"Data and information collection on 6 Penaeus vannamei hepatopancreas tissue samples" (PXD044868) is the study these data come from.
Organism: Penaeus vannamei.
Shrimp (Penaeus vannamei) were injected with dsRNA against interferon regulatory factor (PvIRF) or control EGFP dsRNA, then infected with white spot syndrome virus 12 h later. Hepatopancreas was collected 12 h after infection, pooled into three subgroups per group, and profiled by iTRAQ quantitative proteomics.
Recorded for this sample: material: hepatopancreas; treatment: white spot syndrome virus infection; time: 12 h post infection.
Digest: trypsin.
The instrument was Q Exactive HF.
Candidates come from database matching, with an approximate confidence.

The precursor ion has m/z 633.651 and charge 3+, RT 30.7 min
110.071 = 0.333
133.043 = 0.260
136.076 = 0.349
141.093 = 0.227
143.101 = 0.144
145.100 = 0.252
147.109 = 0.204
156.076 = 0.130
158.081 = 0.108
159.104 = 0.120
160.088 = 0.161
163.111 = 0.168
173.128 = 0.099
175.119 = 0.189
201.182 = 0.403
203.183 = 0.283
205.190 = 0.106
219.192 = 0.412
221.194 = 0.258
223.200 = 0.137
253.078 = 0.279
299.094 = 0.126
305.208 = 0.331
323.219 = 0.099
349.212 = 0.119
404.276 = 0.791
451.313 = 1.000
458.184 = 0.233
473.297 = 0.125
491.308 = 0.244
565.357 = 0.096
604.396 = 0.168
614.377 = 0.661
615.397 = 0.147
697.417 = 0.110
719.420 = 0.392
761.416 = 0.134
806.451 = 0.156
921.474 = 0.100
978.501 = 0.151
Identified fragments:
451.313 y1 +K[iTRAQ8plex]
614.377 y2 +Y
761.416 y3 +M[Oxidation]
404.276 b1 +[iTRAQ8plex]-V
491.308 b2 +S
604.396 b3 +L
719.420 b4 +D
806.451 b5 +S
921.474 b6 +N[Deamidated]
978.501 b7 +G
697.417 y3-64
473.297 b2-18
133.043 immonium C(cam)
136.076 immonium Y
305.208 whole tag
Peptide call: [iTRAQ8plex]-VSLDSN[Deamidated]GC[Carbamidomethyl]M[Oxidation]YK[iTRAQ8plex] (confidence 0.99)
Modifications: an iTRAQ 8-plex tag on the N-terminus, deamidation on N6, carbamidomethylation on C8, oxidation on M9 and an iTRAQ 8-plex tag on K11; Monoisotopic mass: 1897.9375 Da; Bonds covered: 10 of 10; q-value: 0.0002; Observed mass: 1897.931 Da